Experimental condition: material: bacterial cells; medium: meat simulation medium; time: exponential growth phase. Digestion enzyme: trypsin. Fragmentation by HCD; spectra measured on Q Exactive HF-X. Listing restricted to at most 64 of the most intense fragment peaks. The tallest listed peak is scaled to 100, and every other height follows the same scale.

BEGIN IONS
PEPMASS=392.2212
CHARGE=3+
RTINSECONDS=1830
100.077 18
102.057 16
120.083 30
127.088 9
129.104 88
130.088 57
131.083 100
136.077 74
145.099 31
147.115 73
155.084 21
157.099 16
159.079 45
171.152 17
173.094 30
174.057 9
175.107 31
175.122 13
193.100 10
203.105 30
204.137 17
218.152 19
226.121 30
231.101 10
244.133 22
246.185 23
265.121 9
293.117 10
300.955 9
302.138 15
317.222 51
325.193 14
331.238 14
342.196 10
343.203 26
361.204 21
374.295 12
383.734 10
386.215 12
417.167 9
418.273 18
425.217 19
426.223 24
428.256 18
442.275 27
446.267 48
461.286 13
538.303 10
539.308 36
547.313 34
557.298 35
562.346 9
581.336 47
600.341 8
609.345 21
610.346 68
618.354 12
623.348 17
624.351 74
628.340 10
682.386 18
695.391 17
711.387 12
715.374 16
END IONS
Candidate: DKVVDATEAVK
Estimated confidence: 99%
Not ruled out: none
Chemical formula: C50H87N13O19 | Explained intensity: 39% | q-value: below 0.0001 | Neutral mass: 1173.642 Da
Peaks accounted for: y1 147.12 | y2 246.19 | y3 317.22 | y4 446.27 | y5 547.31 | y6 618.35 | b2 244.13 | b3 343.20 | b4 442.28 | b5 557.30 | b6 628.34 | y1-H2O 129.10 | y1-NH3 130.09 | y4-H2O 428.26 | y6-H2O 600.34 | y7-H2O 715.37 | b2-H2O 226.12 | b3-H2O 325.19 | precursor-H2O+++ 386.22 | int. ATE 302.14 | int. DATE 417.17 | immonium E 102.06